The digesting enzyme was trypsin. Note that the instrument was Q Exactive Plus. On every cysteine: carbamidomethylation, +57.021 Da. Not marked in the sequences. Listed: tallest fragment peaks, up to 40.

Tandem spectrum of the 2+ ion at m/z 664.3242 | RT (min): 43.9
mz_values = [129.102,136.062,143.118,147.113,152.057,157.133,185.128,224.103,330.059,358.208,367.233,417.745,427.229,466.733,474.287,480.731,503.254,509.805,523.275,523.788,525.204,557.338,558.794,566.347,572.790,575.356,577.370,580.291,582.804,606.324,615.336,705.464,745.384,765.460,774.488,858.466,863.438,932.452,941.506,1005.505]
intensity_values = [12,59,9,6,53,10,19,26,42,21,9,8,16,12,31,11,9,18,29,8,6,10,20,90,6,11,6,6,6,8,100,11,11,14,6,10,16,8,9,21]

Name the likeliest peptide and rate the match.
IAIS[Phospho]PLKS[Phospho]PNK
Probability correct: 99%
Next best: -

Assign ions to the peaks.
129.102,y1-H2O+
147.113,y1+
157.133,a2+
185.128,b2+
358.208,y3+
367.233,b4-H3PO4+
427.229,y4-H3PO4+
466.733,y8-H3PO4++
523.275,y9-H3PO4++
525.204,y4+
558.794,y10-H3PO4++
577.370,b6-H3PO4+
615.336,prec-H3PO4++
705.464,b7-H3PO4+
765.460,y7-H3PO4+
863.438,y7+
932.452,y8-H3PO4+

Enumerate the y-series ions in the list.
y1, y3, y4 and y7.

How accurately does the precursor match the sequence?
Error in ppm: -0.8 (calculated m/z 664.3248).

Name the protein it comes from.
Protein lin-54 homolog (LIN54, Q6MZP7), residues 307 to 317.

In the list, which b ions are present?
b2.